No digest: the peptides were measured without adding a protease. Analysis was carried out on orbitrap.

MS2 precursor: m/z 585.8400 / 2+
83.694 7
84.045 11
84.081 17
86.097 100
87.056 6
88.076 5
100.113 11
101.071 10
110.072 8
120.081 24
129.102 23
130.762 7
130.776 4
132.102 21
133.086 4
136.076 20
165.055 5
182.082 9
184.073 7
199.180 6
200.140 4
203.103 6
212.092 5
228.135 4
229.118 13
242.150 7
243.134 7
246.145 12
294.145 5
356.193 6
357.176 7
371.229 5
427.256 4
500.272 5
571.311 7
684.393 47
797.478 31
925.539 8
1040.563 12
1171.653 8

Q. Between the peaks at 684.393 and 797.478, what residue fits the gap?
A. The peaks are 113.085 apart, matching leucine or isoleucine (L/I) with residue mass 113.084.

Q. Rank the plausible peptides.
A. KELEALIQNL, probability 99%

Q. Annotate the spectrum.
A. 84.045 imm(E-H2O), 84.081 imm(K-NH3), 86.097 imm(L/I), 87.056 imm(N), 101.071 imm(Q), 132.102 y1, 228.135 y2-H2O, 229.118 y2-NH3, 242.150 int. IQ, 243.134 int. EL, 246.145 y2, 356.193 y3-H2O, 357.176 y3-NH3, 371.229 b3, 427.256 int. LEAL, 500.272 b4, 571.311 b5, 684.393 b6, 797.478 b7, 925.539 b8